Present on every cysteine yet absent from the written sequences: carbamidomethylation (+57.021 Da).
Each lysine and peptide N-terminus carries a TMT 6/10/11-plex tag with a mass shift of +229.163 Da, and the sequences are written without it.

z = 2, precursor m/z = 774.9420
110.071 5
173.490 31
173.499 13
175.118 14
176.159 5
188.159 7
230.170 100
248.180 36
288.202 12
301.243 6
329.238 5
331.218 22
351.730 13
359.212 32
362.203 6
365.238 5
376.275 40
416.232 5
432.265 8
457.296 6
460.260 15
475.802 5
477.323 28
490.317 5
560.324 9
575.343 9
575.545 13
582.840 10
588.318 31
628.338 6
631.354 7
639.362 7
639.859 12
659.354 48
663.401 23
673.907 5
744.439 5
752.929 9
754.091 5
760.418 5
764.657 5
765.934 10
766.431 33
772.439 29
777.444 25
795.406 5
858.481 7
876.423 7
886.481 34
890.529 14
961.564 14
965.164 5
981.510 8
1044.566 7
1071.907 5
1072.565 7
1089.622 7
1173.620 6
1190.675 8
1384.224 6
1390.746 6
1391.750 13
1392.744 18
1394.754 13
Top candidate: ETQALNWTK 0.99
Modified residues: only the fixed ones
Chemical formula: C64[13C]8H115N15[15N]2O20
Theoretical neutral mass: 1547.8713 Da
Precursor mass error: -1.2 ppm
Share of listed intensity explained: 61%
Backbone bonds with an ion: 8 of 8
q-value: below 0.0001
Peak identities: y1 at 376.275, y2 at 477.323, y3 at 663.401, y4 at 777.444, y5 at 890.529, y6 at 961.564, y7 at 1089.622, y8 at 1190.675, b1 at 359.212, b2 at 460.260, b3 at 588.318, b4 at 659.354, b5 at 772.439, b6 at 886.481, b7 at 1072.565, y4-NH3 at 760.418, a1 at 331.218, a2 at 432.265, a3 at 560.324, a5 at 744.439, a6 at 858.481, a7 at 1044.566, precursor-H2O^2+ at 765.934, precursor-NH3^2+ at 766.431, whole tag at 230.170

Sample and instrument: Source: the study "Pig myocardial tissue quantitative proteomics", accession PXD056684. Sample organism: Sus scrofa domesticus. Enzyme used for proteolysis: trypsin. Instrument: Orbitrap Fusion, HCD.